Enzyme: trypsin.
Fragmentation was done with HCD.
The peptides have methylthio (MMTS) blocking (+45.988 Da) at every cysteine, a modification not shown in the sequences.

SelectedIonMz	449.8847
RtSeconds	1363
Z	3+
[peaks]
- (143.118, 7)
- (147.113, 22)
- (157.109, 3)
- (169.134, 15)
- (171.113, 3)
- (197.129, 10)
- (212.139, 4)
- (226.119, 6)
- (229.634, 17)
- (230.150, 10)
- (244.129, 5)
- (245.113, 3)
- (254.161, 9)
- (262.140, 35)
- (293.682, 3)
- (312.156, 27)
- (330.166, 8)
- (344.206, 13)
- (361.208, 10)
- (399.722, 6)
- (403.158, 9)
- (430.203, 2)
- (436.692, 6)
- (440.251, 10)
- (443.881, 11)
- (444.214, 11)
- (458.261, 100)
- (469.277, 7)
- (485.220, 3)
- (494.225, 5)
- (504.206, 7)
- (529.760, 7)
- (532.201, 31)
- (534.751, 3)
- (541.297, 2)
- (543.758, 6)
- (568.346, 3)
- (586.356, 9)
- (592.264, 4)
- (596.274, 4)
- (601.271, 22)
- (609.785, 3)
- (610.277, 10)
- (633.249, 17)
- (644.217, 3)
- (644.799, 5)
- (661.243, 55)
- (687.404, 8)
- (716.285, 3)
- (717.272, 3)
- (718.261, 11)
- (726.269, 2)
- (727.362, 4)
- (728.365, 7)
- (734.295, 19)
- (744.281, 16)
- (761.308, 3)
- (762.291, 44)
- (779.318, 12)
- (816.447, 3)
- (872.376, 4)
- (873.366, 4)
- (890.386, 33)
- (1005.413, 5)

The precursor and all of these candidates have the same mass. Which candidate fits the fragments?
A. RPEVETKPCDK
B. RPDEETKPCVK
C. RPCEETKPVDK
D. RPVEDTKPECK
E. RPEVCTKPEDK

(C)

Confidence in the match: very high, 99%
Peak identities:
147.113: y(1)
262.140: y(2)
361.208: y(3)
458.261: y(4)
229.634: y(4)++
586.356: y(5)
293.682: y(5)++
687.404: y(6)
344.206: y(6)++
816.447: y(7)
596.274: y(10)++
254.161: b(2)
403.158: b(3)
532.201: b(4)
661.243: b(5)
762.291: b(6)
890.386: b(7)
494.225: b(8)++
543.758: b(9)++
601.271: b(10)++
244.129: y(2)-H2O
245.113: y(2)-NH3
440.251: y(4)-H2O
568.346: y(5)-H2O
399.722: y(7)-H2O++
644.217: b(5)-NH3
744.281: b(6)-H2O
872.376: b(7)-H2O
873.366: b(7)-NH3
436.692: b(7)-H2O++
485.220: b(8)-H2O++
534.751: b(9)-H2O++
592.264: b(10)-H2O++
504.206: a(4)
633.249: a(5)
734.295: a(6)
443.881: prec-H2O+++
444.214: prec-NH3+++
169.134: int(PV-CO)
197.129: int(PV)
212.139: int(TK-H2O)
230.150: int(TK)
312.156: int(PVD)